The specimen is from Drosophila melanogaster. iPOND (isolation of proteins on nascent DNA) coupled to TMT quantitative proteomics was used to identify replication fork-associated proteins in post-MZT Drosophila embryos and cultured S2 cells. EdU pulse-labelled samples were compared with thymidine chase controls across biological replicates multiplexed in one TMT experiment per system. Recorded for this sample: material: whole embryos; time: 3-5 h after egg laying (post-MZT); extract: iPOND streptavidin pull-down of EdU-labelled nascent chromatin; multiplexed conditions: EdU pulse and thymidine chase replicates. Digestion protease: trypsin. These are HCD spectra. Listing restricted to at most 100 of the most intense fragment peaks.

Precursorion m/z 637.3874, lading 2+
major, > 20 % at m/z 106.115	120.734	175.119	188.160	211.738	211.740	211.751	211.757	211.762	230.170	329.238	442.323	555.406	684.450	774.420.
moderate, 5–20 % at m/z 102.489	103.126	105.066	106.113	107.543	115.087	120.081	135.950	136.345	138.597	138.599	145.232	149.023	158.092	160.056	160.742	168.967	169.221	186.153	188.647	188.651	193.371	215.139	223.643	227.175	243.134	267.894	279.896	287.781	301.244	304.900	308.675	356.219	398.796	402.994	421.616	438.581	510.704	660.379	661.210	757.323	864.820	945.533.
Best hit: [TMT6plex]-VLIEISQSR, 95%
Molecular formula: C53[13C]4H101N14[15N]O17
Calculated monoisotopic mass: 1272.7604 Da
Precursor mass error: -0.2 ppm
Intensity explained: 31%
Bonds covered: 5 of 8
Protein match: Golgi to ER traffic protein 4 homolog (CG9853, Q9VN19)
Protein positions: 181-189
Protein's organism: Drosophila melanogaster
Observed mass: 1272.760 Da
Residues whose order the peaks leave open: I5-S8
Fragment annotation: y1 = 175.12 | y8 = 945.53 | b1 = 329.24 | b2 = 442.32 | b3 = 555.41 | b4 = 684.45 | y1-NH3 = 158.09 | a1 = 301.24 | int LIE = 356.22 | intact tag = 230.17